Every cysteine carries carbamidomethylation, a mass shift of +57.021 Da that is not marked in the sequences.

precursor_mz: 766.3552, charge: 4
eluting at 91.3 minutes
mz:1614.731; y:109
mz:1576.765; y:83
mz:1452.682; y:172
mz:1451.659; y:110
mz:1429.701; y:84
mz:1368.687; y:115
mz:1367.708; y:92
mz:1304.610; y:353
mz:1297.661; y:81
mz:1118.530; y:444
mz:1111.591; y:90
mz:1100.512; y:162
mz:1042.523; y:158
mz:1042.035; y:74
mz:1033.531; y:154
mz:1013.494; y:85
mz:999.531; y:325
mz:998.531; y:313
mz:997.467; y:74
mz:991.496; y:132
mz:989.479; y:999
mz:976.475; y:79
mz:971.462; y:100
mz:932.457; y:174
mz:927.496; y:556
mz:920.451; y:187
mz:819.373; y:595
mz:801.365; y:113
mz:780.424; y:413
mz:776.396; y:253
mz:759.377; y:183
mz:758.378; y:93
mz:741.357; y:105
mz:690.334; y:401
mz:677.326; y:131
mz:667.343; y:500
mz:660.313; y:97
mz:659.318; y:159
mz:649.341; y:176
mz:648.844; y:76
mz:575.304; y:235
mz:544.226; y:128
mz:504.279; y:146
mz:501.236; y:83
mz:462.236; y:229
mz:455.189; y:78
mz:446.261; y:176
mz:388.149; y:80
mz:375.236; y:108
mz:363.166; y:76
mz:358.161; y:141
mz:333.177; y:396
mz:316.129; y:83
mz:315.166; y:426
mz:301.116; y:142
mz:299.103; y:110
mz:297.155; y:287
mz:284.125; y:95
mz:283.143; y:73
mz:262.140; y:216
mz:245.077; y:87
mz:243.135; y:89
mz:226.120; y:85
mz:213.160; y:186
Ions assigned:
262.140 → y2
333.177 → y3
446.261 → y4
575.304 → y5
690.334 → y6
819.373 → y7
932.457 → y8
989.479 → y9
1118.530 → y10
1304.610 → y11
1451.659 → y12
1614.731 → y13
315.166 → b3
462.236 → b4
677.326 → b6
776.396 → b7
976.475 → b9
801.365 → y7-H2O
971.462 → y9-H2O
1100.512 → y10-H2O
297.155 → b3-H2O
659.318 → b6-H2O
758.378 → b7-H2O
243.135 → int. LE
245.077 → int. ED
301.116 → int. NGE
316.129 → int. WE
358.161 → int. LED
363.166 → int. FTN
Peptide call: NSIFTNVAETANGEYFWEGLEDEIADK
Match confidence: 0.99
Modifications: none
Theoretical neutral mass: 3061.3829 Da
Mass error: +2.9 ppm
Intensity explained: 56%
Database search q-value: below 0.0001
Observed mass: 3061.392 Da
Order not fixed by the main ion series: N1-I3, T5-N6, A8-E9, T10-E14, D26-K27
Likely interfering peptide: VLAQGIHFSASNAAFLYETVR, 3+, precursor 765.40. Ions: b2 213.160, y3 375.236, y4 504.279, y5 667.343, y6 780.424, y7 927.496, y8 998.531, b11 1111.591, b14 1367.708

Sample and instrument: Digest: trypsin. Method used for fragmentation: HCD.